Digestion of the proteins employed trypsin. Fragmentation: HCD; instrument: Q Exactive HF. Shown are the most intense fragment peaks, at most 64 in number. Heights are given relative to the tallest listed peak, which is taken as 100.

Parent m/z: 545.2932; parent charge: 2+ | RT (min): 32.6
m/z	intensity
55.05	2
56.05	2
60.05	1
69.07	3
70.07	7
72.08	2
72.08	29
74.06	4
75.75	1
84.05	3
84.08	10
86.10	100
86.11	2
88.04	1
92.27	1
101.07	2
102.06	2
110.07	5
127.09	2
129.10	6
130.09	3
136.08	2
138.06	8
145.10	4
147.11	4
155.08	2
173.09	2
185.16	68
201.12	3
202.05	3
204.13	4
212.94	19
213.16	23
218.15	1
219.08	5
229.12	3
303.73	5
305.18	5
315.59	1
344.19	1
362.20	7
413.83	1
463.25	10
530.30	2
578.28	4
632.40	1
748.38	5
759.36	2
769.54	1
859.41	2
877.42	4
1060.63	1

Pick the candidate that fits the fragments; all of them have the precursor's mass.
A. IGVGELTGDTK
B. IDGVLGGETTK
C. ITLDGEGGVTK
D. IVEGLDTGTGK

D. Totals of matched b and y ions: 1 for A, 2 for B, 1 for C and 9 for D.

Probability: 0.99
Marked peaks: 147.11 (y1+) | 204.13 (y2+) | 305.18 (y3+) | 362.20 (y4+) | 463.25 (y5+) | 578.28 (y6+) | 748.38 (y8+) | 877.42 (y9+) | 213.16 (b2+) | 129.10 (y1-H2O+) | 130.09 (y1-NH3+) | 344.19 (y4-H2O+) | 859.41 (y9-H2O+) | 185.16 (a2+) | 201.12 (VE-CO internal) | 229.12 (VE internal) | 72.08 (Imm-V) | 74.06 (Imm-T) | 84.05 (Imm-E-H2O) | 84.08 (Imm-K-NH3) | 86.10 (Imm-L/I) | 88.04 (Imm-D) | 102.06 (Imm-E)